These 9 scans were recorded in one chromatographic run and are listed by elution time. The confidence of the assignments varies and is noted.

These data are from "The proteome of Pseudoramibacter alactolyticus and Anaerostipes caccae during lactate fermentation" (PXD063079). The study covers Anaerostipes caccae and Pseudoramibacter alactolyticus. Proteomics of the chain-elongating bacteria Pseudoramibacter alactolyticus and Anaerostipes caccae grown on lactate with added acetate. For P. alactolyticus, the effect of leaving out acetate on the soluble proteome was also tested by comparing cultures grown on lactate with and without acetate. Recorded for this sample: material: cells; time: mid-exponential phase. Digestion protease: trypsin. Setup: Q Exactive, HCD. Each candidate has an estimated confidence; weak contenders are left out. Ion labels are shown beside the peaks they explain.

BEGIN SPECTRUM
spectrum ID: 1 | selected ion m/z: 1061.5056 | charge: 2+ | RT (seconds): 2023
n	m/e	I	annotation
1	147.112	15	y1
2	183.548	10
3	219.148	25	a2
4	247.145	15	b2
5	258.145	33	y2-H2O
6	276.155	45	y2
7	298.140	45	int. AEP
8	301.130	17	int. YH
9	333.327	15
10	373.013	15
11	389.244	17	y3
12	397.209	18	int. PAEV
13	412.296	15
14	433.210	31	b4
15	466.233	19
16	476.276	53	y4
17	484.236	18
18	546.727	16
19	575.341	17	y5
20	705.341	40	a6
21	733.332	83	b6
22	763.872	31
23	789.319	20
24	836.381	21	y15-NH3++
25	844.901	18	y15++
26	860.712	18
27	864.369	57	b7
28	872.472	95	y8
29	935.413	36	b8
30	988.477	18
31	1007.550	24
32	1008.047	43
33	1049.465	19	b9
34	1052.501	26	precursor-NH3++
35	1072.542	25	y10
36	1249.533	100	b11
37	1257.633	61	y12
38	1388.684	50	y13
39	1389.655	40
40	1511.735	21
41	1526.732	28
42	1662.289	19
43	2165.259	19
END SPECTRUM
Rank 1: FVADYHMANAEPAEVSIEK via the M+1 peak
Probability: 99%
Protein match: Glutamate synthase (NADPH), homotetrameric (gltA, B0MGB5)
Taxon: Anaerostipes caccae

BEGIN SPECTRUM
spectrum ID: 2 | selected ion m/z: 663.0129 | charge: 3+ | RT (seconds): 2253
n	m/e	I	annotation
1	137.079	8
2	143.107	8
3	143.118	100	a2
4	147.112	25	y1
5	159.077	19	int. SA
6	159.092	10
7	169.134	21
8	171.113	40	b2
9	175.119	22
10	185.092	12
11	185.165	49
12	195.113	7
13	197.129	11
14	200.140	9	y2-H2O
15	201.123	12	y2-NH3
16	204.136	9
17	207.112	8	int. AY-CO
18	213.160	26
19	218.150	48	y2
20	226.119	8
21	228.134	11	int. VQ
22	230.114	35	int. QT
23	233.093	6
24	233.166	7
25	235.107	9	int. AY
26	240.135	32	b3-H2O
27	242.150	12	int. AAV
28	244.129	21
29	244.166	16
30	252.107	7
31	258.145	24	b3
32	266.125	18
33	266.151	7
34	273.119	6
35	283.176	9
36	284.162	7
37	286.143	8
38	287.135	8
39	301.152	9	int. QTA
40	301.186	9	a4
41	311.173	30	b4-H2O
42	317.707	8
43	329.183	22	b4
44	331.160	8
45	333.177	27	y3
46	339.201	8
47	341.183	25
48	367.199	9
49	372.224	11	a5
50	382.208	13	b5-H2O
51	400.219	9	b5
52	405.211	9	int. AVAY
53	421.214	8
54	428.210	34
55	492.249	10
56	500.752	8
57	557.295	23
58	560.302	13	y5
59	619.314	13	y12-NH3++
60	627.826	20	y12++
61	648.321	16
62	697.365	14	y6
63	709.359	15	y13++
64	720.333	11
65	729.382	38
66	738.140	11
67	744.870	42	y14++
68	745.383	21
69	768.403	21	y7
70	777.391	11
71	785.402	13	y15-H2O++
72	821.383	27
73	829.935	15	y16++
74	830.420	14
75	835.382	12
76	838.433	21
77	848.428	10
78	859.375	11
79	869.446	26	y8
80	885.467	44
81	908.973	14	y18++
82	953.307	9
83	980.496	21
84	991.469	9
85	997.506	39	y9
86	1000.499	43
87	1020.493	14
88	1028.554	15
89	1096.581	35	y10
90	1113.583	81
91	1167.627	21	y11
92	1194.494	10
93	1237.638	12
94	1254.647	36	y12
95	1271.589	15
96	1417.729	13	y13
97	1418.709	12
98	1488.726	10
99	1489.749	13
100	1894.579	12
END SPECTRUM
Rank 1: GISAAVAYSAVQTAHNIN[Deamidated]AK
Probability: 98%
Error: -0.1 ppm
Protein match: Pyruvate kinase (pyk, B0M9Z8)
Taxon: Anaerostipes caccae

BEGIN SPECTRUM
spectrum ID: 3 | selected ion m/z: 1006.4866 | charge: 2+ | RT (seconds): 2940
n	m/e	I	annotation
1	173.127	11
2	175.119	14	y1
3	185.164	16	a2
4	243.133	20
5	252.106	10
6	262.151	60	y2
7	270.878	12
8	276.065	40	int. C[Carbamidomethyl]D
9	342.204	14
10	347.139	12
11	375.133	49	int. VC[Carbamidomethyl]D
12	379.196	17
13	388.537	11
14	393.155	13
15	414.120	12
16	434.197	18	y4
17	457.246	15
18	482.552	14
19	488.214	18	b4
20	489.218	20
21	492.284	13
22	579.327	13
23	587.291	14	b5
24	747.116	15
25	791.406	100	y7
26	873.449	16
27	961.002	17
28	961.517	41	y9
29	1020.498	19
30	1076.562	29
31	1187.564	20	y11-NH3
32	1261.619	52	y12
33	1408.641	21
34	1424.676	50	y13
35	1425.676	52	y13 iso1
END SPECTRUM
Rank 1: LVC[Carbamidomethyl]DVYGQDGLPFIGDSR via the M+1 peak
Probability: 90%
Protein match: Glutamine synthetase (glnA, B0M8Z4)
Taxon: Anaerostipes caccae

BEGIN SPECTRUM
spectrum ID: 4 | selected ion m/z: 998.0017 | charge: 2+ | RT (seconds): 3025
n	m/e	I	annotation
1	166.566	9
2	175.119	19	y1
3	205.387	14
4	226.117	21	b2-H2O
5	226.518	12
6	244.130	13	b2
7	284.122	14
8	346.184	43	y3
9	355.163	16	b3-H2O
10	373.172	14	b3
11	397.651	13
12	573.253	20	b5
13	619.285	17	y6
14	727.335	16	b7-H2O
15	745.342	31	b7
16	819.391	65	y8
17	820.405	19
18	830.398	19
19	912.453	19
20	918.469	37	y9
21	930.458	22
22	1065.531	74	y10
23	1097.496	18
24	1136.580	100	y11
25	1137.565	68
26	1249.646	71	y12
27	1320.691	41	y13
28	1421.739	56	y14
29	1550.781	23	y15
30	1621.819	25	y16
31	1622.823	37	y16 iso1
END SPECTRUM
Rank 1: DKEAETALAFVSLASDGNR via the M+1 peak
Probability: 99%
Protein match: Kinase, PfkB family (ANACAC_00494, B0MAB9)
Taxon: Anaerostipes caccae

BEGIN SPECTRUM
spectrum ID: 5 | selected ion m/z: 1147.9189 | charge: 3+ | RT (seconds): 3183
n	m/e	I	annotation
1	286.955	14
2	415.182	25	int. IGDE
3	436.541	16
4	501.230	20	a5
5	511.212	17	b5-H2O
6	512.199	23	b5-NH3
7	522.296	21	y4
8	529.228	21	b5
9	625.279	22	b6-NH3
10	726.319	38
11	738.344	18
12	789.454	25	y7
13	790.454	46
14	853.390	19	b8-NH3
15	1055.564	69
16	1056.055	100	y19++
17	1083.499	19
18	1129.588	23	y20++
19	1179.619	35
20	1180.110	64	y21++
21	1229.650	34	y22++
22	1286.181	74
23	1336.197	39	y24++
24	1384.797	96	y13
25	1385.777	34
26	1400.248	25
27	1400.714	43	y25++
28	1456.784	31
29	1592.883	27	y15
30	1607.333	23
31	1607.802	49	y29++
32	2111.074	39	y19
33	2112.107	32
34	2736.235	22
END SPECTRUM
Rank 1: NIGDEIEVNVTFPEQ[Deamidated]YHAPELAGKPAVFEVK
Probability: 80%
Other possibilities: something else (20%)

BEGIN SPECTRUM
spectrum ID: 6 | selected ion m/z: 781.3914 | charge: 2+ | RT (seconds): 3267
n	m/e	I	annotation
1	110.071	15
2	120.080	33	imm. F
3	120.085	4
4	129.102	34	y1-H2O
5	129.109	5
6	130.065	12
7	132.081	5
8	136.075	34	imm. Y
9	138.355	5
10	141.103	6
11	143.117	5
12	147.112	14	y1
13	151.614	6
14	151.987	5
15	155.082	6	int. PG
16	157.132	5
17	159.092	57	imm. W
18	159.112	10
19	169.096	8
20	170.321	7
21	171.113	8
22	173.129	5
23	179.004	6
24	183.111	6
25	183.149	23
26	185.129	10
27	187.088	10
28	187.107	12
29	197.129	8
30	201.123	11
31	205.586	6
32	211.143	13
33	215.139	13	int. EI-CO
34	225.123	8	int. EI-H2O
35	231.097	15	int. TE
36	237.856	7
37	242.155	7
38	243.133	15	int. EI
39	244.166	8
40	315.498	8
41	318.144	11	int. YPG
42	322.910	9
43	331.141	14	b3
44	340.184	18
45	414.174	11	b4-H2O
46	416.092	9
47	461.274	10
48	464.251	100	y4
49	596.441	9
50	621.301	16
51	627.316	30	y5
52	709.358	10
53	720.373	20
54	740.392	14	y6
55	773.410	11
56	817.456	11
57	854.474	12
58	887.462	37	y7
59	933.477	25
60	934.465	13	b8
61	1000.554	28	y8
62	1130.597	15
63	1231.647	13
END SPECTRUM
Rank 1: SGWTEIFIYPGYK via the M+1 peak
Probability: 99%
Protein match: S-adenosylmethionine:tRNA ribosyltransferase-isomerase (queA, B0MJ32)
Taxon: Anaerostipes caccae

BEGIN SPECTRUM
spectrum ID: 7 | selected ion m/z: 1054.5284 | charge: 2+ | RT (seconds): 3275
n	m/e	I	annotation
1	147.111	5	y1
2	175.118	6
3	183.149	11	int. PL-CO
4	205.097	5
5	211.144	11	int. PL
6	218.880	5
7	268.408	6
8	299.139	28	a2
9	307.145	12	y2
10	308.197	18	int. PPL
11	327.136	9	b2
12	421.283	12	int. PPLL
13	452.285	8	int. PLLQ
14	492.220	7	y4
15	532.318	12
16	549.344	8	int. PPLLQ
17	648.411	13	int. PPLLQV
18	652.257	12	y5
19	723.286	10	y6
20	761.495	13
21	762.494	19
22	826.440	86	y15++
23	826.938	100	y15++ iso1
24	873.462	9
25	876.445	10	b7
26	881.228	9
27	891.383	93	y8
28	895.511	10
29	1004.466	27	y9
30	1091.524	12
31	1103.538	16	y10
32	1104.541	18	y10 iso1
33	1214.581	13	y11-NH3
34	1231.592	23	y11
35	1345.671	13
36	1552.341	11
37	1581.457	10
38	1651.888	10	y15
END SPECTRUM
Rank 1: YYEPPLLQVIPAAC[Carbamidomethyl]NAC[Carbamidomethyl]K via the M+1 peak
Probability: 99%
Protein match: 4Fe-4S binding domain protein (ANACAC_03651, B0MJ46)
Taxon: Anaerostipes caccae

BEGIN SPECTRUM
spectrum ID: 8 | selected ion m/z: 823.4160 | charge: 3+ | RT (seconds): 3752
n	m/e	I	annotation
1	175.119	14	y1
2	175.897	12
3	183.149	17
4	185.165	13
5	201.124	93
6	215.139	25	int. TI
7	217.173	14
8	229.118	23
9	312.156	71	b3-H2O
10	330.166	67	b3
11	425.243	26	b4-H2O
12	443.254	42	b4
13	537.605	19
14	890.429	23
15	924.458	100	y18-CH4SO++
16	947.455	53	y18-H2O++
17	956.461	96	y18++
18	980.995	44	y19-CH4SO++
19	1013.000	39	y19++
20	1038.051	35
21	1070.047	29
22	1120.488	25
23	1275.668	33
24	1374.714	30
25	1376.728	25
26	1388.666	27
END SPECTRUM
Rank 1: DTIILPLVDVSFGM[Oxidation]GAGDFRGDR via the M+1 peak
Probability: 55%
Other possibilities: DTIILP[Oxidation]LVDVSFGMGAGDFRGDR via the M+1 peak (5%); something else (40%)
Localization is not certain.

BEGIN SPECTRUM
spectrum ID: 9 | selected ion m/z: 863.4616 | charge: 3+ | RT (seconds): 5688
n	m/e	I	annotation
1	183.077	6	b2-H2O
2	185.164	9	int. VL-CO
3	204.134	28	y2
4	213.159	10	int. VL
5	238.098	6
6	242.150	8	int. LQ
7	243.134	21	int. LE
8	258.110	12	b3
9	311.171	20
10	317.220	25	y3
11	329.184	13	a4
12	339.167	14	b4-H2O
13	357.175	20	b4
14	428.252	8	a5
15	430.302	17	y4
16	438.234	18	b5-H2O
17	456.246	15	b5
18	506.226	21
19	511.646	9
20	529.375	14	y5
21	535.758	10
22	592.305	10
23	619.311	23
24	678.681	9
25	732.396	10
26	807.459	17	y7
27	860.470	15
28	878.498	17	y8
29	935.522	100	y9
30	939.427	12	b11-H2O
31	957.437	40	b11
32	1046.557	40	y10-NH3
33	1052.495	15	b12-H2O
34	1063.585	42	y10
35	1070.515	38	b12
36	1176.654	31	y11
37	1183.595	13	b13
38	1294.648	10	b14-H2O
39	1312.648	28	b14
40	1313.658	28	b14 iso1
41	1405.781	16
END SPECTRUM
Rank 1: EAGVVDSGGQGLLEVLQGAYDVLLGK via the M+1 peak
Probability: 99%
Protein match: DAK2 domain fusion protein YloV (ANACAC_00364, B0M9Z1)
Taxon: Anaerostipes caccae